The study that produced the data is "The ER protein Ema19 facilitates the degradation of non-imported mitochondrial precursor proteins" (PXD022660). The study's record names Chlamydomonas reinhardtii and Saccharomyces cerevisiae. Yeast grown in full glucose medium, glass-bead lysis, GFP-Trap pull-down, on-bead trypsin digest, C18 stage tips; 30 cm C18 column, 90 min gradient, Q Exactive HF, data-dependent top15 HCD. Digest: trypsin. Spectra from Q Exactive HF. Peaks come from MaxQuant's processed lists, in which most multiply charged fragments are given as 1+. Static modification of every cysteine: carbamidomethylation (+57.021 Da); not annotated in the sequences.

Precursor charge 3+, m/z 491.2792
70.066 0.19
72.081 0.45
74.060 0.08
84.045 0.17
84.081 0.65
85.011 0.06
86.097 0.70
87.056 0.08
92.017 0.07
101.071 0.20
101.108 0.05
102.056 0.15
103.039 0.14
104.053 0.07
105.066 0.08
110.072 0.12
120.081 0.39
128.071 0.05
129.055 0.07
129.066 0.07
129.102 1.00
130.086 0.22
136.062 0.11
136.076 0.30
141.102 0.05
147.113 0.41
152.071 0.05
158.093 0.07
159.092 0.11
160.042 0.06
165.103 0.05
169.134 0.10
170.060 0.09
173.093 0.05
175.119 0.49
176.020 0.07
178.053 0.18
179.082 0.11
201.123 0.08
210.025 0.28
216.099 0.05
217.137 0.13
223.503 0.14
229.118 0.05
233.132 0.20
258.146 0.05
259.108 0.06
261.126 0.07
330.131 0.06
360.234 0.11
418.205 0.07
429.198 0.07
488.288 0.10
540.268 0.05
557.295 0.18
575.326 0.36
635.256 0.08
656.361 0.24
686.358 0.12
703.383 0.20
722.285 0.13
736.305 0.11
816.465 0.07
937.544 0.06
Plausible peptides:
1. KVEEAVLQSQGKR 99%
Modified residues: none
Calculated monoisotopic mass: 1470.8154 Da
Residues whose order the peaks leave open: K1-A5, G11-K12
Ions assigned:
175.119	y(1)
360.234	y(3)
488.288	y(4)
575.326	y(5)
703.383	y(6)
816.465	y(7)
557.295	b(5)
656.361	b(6)
158.093	y(1)-NH3
686.358	y(6)-NH3
540.268	b(5)-NH3
101.108	a(1)
330.131	EEA internal
429.198	VEEA internal
72.081	Imm-V
84.045	Imm-E-H2O
84.081	Imm-K-NH3
86.097	Imm-L/I
101.071	Imm-Q
102.056	Imm-E